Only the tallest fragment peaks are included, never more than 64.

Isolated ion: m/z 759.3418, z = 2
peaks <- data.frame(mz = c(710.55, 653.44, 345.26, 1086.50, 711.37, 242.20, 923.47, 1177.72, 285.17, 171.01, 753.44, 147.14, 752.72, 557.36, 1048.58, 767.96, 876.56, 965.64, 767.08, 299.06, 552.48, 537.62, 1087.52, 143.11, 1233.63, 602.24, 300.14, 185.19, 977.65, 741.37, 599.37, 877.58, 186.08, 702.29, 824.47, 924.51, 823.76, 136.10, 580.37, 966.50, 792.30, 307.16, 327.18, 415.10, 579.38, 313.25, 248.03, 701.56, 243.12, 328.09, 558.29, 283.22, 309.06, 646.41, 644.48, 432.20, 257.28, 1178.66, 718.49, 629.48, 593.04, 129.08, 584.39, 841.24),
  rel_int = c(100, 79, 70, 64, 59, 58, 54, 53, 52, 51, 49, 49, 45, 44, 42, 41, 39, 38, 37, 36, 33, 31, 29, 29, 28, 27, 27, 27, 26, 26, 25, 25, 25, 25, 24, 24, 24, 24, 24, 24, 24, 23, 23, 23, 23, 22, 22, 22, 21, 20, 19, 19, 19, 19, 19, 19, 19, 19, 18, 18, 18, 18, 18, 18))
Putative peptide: VGQFYMDNMDAVK (confidence 99%)
Elemental formula: C66H100N16O21S2; Theoretical neutral mass: 1516.6690 Da; Bonds covered: 5 of 12; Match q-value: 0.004; Order taken from the database: V1-Q3, D7-V12
Annotated peaks: 129.08: a2 or y1-H2O; 136.10: Imm-Y; 147.14: y1; 257.28: a3; 285.17: b3; 432.20: y4 or b4; 792.30: y7; 923.47: y8; 924.51: y8 13C; 1086.50: y9; 1087.52: y9 13C; 1233.63: y10

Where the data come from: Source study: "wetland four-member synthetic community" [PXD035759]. Sample details: organism: Ruminiclostridium cellulolyticum + Desulfovibrio vulgaris + Methanospirillum hungatei + Methanosaeta concilii; strain: H10 + Hildenborough + JF-1 + GP6; material: cells (quad-culture cell pellet); medium: modified VM medium with 10 g/L cellulose. enzyme=trypsin. Peptides were fragmented with HCD and the spectra were recorded on LTQ Orbitrap Elite. Fragment masses are of low resolution, good to about 0.5 m/z.